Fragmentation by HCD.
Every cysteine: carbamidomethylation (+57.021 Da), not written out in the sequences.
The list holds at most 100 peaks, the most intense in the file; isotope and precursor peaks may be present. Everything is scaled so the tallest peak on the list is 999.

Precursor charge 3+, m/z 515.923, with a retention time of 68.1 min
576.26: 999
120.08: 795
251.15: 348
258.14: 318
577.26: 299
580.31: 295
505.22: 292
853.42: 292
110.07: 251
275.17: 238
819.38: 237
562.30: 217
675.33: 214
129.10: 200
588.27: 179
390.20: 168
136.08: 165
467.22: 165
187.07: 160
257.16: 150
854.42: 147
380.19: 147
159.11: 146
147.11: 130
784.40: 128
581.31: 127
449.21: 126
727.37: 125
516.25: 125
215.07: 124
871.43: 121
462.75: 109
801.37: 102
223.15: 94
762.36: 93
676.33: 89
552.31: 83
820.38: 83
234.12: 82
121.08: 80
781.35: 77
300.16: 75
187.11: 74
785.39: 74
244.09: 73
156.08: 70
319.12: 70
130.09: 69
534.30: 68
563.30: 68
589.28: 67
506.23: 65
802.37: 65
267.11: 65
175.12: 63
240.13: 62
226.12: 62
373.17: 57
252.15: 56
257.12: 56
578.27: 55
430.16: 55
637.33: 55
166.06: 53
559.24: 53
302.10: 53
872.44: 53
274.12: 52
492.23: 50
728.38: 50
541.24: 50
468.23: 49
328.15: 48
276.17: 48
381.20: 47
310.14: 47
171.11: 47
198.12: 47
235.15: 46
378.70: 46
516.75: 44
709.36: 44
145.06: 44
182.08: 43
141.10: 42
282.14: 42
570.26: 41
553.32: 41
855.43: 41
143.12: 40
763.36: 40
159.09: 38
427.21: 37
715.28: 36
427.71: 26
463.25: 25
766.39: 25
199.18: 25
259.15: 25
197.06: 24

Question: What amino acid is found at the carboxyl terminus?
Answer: Lysine (K)

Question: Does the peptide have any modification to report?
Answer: No modifications to list.

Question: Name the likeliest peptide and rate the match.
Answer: LHESLFGSVADDQK (confidence 0.99)

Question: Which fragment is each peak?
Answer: 110.07 imm(H), 120.08 imm(F), 121.08 imm(F) iso1, 129.10 y1-H2O, 130.09 y1-NH3, 143.12 internal VA-CO, 145.06 internal GS, 147.11 y1, 159.11 internal SV-CO, 171.11 internal VA, 187.07 internal AD, 187.11 internal SV, 223.15 a2, 244.09 internal DQ, 251.15 b2, 252.15 b2 iso1, 257.16 y2-H2O, 258.14 y2-NH3, 259.15 y2-NH3 iso1, 267.11 internal HE, 275.17 y2, 276.17 y2 iso1, 302.10 internal ADD, 373.17 y3-NH3, 380.19 b3, 381.20 b3 iso1, 390.20 y3, 427.21 b8-H2O++, 430.16 internal ADDQ, 449.21 b4-H2O, 467.22 b4, 468.23 b4 iso1, 505.22 y4, 506.23 y4 iso1, 552.31 a5, 553.32 a5 iso1, 559.24 y5-NH3, 562.30 b5-H2O, 563.30 b5-H2O iso1, 576.26 y5, 577.26 y5 iso1, 578.27 y5 iso2, 580.31 b5, 581.31 b5 iso1, 675.33 y6, 676.33 y6 iso1, 727.37 b6, 728.38 b6 iso1, 762.36 y7, 763.36 y7 iso1, 766.39 b7-H2O, 784.40 b7, 801.37 y8-H2O, 802.37 y8-H2O iso1, 819.38 y8, 820.38 y8 iso1, 853.42 b8-H2O, 854.42 b8-H2O iso1, 871.43 b8, 872.44 b8 iso1

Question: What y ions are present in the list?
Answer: y1, y2, y3, y4, y5, y6, y7 and y8.

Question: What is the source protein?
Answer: Histone-binding protein RBBP4 (RBBP4, Q09028), residues 238 to 251; the same sequence is also encoded elsewhere (other genes: 1).